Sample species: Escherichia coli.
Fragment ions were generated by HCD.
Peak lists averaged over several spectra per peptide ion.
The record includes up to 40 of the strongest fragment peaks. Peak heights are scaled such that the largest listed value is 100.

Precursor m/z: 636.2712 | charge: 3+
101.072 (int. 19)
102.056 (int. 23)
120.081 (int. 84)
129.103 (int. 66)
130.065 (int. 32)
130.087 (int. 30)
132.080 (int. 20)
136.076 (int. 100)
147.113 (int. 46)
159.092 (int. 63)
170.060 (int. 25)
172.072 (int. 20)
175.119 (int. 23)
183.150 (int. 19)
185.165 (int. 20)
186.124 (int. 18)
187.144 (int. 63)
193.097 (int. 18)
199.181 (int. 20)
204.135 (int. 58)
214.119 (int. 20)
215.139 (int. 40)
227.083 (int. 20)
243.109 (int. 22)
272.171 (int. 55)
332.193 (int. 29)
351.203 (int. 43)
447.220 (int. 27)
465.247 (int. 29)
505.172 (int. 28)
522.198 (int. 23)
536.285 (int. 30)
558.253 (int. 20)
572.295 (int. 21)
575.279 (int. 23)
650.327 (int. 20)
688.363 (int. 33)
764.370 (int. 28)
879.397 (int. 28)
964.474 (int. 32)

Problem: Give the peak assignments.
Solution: 147.113 -> y1+ +K; 204.135 -> y2+ +G; 351.203 -> y3+ +F; 465.247 -> y4+ +N; 536.285 -> y5+ +A; 650.327 -> y6+ +N; 764.370 -> y7+ +N; 879.397 -> y8+ +D; 522.198 -> b4+; 129.103 -> y1-H2O+; 130.087 -> y1-NH3+; 186.124 -> y2-H2O+; 172.072 -> int(GN); 243.109 -> int(GNA); 120.081 -> imm. F; 136.076 -> imm. Y; 159.092 -> imm. W

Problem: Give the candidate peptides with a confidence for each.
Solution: WGYDYTGNADNNANFGK, 99%

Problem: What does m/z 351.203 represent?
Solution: Peak m/z 351.203 -> y3+: the last 3 residues (FGK), charge 1+.

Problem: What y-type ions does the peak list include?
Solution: y1, y2, y3, y4, y5, y6, y7 and y8.